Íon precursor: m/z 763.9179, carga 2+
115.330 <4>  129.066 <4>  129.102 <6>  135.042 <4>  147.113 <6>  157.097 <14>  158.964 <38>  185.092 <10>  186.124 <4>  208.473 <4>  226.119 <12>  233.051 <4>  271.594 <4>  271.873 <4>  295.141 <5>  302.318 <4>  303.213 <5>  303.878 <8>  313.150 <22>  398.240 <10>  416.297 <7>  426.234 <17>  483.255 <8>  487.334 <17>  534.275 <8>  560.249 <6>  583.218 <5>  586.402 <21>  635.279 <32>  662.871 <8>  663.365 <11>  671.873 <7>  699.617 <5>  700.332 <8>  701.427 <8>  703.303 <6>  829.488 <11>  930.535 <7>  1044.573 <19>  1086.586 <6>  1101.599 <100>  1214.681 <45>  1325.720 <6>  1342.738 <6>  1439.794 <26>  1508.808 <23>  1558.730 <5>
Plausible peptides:
- SPQLGNTQDVALRK, confident, 99%
Modifications: none
Formula: C64H111N21O22
Theoretical neutral mass: 1525.8213 Da
Error: -0.0 ppm
Backbone bonds with an ion: 13 of 13
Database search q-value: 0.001
Protein: ABC uptake transporter, substrate-binding protein (NVIE_024150, A0A060HND3)
Residues: 162-175
Neutral mass: 1525.821 Da
Stretches of unproven order: none
Peak assignments:
ion	m/z
y1-18	129.10
y1	147.11
a2	157.10
b2	185.09
int(PQ)	226.12
b3-18	295.14
y2	303.21
b3	313.15
a4	398.24
y3	416.30
b4	426.23
b5	483.26
y4	487.33
y5	586.40
y12-18^2	662.87
y12-17^2	663.37
y12^2	671.87
y6	701.43
y7	829.49
y8	930.54
y9	1044.57
y10	1101.60
y11	1214.68
y12-17	1325.72
y12	1342.74
y13	1439.79

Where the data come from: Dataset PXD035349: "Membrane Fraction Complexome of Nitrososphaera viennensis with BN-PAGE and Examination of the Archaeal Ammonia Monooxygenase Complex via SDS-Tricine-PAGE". Sample from Nitrososphaera viennensis EN76. The study characterises the membrane protein complexes of the ammonia-oxidizing archaeon Nitrososphaera viennensis to determine the subunit composition of the ammonia monooxygenase (AMO) complex. Membrane proteins from bioreactor-grown cells were separated by blue native PAGE, and gel bands were analysed by proteomics. The main AMO band was further resolved by SDS-Tricine-PAGE, and an AmoC band was digested with trypsin, chymotrypsin or GluC to distinguish AmoC homologs. The sample: strain: EN76; material: membrane fraction; medium: freshwater medium with ammonium chloride and pyruvate; setting: continuous bioreactor culture; extract: n-dodecyl-beta-D-maltoside solubilised membrane proteins, gel bands. The protein sample was treated with trypsin for digestion. Instrument | Q Exactive HF. Peaks come from MaxQuant's processed lists, in which most multiply charged fragments are given as 1+.